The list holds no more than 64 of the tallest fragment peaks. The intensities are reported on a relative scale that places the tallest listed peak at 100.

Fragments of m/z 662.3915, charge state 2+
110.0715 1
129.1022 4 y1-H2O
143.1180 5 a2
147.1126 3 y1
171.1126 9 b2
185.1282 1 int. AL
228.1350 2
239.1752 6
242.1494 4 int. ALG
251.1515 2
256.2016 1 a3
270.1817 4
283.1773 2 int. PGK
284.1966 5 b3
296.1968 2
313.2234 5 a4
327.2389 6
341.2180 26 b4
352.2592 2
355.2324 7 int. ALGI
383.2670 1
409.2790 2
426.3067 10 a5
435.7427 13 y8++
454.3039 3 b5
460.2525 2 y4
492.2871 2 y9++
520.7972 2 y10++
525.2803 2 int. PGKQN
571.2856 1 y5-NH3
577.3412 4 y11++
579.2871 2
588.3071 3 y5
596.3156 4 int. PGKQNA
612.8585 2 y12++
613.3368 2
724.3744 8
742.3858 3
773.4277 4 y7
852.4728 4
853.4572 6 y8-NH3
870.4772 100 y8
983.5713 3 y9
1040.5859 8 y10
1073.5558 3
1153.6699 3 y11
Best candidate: VALGIPGKQNAQK
Confidence: secure
Alternative assignments: nothing close
PTMs: none
Calculated monoisotopic mass: 1322.7670 Da
Precursor error: +1.1 ppm
Explained intensity: 84%
Cleavages seen: 9 of 12
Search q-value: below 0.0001
Organism: Sordaria macrospora
Precursor neutral mass: 1322.768 Da

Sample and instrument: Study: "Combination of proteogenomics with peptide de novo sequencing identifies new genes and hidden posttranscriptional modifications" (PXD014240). Organism: Sordaria macrospora. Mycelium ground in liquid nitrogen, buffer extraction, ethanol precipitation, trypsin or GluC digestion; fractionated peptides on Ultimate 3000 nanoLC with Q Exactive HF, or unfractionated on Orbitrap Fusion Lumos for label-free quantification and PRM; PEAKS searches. Experimental condition: strain: R19027 (wild type); genotype: wild type; genome: PRJNA391581; material: mycelium; time: 7 days; medium: BMM liquid medium; method: trypsin digestion, pH 8. Digested with trypsin.